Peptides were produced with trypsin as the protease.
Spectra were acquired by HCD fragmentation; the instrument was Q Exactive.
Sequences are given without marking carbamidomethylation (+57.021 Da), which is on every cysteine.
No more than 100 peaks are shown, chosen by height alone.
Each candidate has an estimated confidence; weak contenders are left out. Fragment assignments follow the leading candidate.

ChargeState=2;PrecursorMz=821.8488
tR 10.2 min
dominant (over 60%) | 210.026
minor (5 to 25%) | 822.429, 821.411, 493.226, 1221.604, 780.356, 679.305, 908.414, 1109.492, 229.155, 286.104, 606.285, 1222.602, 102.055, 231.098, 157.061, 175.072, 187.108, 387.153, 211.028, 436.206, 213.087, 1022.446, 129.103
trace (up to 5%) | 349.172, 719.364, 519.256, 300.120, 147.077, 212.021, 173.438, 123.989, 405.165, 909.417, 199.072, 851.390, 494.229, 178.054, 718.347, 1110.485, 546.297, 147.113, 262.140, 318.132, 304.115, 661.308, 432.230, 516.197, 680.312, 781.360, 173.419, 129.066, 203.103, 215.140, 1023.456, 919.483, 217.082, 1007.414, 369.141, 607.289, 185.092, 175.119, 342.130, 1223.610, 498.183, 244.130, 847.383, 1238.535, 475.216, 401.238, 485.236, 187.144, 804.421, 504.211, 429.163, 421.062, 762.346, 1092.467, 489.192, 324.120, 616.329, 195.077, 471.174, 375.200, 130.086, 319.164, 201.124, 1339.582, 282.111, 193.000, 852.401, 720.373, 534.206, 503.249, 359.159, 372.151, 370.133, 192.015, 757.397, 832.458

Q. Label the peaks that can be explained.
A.
147.113 → y1
262.140 → y2
349.172 → y3
436.206 → y4
493.226 → y5
679.305 → y6
780.356 → y7
851.390 → y8
908.414 → y9
1022.446 → y10
1109.492 → y11
1238.535 → y12
1339.582 → y13
175.072 → b2
304.115 → b3
405.165 → b4
534.206 → b5
129.103 → y1-H2O
130.086 → y1-NH3
244.130 → y2-H2O
475.216 → y5-H2O
762.346 → y7-H2O
1092.467 → y11-NH3
157.061 → b2-H2O
286.104 → b3-H2O
387.153 → b4-H2O
516.197 → b5-H2O
147.077 → a2
300.120 → int. SET-H2O
318.132 → int. SET
102.055 → imm(E)
494.229 → y5 M+1
680.312 → y6 M+1
781.360 → y7 M+1
852.401 → y8 M+1
909.417 → y9 M+1
1023.456 → y10 M+1

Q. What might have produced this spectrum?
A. SSETESNGATWGSSDK
Confidence: firm

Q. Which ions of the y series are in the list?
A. y1, y2, y3, y4, y5, y6, y7, y8, y9, y10, y11, y12 and y13.